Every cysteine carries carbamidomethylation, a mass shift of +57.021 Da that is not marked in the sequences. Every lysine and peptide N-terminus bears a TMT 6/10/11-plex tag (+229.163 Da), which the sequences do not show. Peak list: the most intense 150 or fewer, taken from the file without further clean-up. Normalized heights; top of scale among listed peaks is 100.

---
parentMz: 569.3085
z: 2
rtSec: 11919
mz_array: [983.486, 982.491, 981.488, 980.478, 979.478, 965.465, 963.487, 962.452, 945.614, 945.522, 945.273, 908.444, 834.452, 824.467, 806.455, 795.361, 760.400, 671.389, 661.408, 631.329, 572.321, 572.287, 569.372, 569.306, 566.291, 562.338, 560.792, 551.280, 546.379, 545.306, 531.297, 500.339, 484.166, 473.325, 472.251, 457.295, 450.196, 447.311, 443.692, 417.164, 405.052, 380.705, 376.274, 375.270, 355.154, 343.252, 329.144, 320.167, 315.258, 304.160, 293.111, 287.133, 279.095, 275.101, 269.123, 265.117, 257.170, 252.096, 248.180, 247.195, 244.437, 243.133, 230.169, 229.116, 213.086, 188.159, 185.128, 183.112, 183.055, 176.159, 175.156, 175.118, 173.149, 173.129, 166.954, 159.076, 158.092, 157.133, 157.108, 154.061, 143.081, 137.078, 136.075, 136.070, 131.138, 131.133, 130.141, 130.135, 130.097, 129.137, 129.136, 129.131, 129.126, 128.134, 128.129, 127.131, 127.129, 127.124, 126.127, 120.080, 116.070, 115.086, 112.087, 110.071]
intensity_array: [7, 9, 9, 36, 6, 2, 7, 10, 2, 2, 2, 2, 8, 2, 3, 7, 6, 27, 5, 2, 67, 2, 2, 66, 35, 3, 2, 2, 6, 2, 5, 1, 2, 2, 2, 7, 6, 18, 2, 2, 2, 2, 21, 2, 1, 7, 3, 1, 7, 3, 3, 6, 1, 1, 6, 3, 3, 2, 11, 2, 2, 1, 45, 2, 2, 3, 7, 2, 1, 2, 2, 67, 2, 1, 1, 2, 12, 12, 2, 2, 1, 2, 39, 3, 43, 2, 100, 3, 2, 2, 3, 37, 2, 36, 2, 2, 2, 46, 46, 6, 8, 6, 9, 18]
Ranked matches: {"LNDVYER": "very strong"}
Formula: C47[13C]4H81N12[15N]O16
Theoretical neutral mass: 1136.6029 Da
Share of listed intensity explained: 72%
Backbone bonds with an ion: 6 of 6
Source protein: ABC transporter domain-containing protein (CHLRE_01g023787v5, A0A2K3E6A7)
Taxon: Chlamydomonas reinhardtii
Precursor neutral mass: 1136.602 Da
Stretches of unproven order: none
Ions assigned: 175.118 y1+ | 304.160 y2+ | 566.291 y4+ | 795.361 y6+ | 343.252 b1+ | 457.295 b2+ | 572.321 b3+ | 671.389 b4+ | 834.452 b5+ | 963.487 b6+ | 157.108 y1-H2O+ | 158.092 y1-NH3+ | 287.133 y2-NH3+ | 450.196 y3-NH3+ | 315.258 a1+ | 806.455 a5+ | 560.792 precursor-NH3++ | 569.306 precursor++ | 265.117 internal YE-CO | 275.101 internal YE-H2O | 293.111 internal YE | 329.144 internal NDV | 112.087 immonium R-NH3 | 136.075 immonium Y | 230.169 intact tag | 126.127 reporter ion | 127.124 reporter ion | 127.129 reporter ion | 127.131 reporter ion | 128.129 reporter ion | 128.134 reporter ion | 129.126 reporter ion | 129.131 reporter ion | 129.136 reporter ion | 129.137 reporter ion | 130.135 reporter ion | 130.141 reporter ion | 131.133 reporter ion | 131.138 reporter ion | 137.078 immonium Y isotope

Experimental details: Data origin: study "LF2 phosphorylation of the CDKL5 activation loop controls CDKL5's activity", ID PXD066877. Organism of origin: Chlamydomonas reinhardtii. Sample details: method: TMT 6-plex, Q Exactive Plus. Digestion: trypsin. Fragmentation used: HCD.